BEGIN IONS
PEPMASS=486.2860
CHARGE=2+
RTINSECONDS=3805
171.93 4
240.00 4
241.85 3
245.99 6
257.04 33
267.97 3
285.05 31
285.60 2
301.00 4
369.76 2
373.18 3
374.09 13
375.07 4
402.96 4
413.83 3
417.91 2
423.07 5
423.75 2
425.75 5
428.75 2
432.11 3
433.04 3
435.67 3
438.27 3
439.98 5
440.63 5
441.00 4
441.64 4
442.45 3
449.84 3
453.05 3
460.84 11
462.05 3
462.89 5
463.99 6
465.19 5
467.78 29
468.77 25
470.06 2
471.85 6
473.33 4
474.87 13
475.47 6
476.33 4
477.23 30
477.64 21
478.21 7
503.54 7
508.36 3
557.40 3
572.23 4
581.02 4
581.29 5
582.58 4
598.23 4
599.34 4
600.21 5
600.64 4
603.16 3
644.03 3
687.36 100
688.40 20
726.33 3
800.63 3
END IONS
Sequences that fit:
1) [Carbamidomethyl]-NLSLLQAR: 0.80
Neutral mass: 970.557 Da
Annotated peaks: 245.99 y2; 374.09 y3; 600.21 y5; 687.36 y6; 171.93 b1; 285.05 b2; 598.23 b5; 726.33 b6; 267.97 b2-NH3; 581.29 b5-NH3; 257.04 a2; 477.23 parent-H2O^2; 375.07 y3 M+1; 688.40 y6 M+1

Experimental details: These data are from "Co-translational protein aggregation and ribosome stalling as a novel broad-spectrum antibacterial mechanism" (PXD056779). Organism(s): Escherichia coli. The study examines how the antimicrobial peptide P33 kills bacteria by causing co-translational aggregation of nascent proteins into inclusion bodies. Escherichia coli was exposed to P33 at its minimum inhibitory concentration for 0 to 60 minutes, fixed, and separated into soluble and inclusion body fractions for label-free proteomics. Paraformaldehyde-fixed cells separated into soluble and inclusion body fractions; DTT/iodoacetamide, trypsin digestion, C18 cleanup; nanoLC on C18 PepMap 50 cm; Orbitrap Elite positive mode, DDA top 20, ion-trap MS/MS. Sample conditions: material: cells. Cleavage enzyme: trypsin. Recorded on LTQ Orbitrap Elite. Fragments were measured at unit resolution, so match them within 0.5 m/z.